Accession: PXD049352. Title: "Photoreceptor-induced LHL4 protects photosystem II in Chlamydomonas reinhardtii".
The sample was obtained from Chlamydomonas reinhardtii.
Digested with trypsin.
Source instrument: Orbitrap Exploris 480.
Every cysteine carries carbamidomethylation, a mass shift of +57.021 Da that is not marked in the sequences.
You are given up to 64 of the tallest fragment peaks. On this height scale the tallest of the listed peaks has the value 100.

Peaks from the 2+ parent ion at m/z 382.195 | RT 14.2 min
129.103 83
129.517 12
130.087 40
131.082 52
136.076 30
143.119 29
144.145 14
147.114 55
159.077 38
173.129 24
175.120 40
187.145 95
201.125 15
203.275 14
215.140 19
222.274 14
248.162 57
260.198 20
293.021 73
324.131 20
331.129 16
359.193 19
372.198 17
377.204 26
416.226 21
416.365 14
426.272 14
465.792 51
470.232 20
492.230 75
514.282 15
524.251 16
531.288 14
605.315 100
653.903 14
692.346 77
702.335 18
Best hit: ASLDETK (secure, 99%)
Elemental formula: C31H54N8O14
Intensity explained: 52%
Backbone bonds with an ion: 6 of 6
Species: Chlamydomonas reinhardtii
Assignments: 147.114 y1; 248.162 y2; 377.204 y3; 492.230 y4; 605.315 y5; 692.346 y6; 159.077 b2; 129.103 y1-H2O; 130.087 y1-NH3; 359.193 y3-H2O; 131.082 a2; 173.129 SL-CO internal; 201.125 SL internal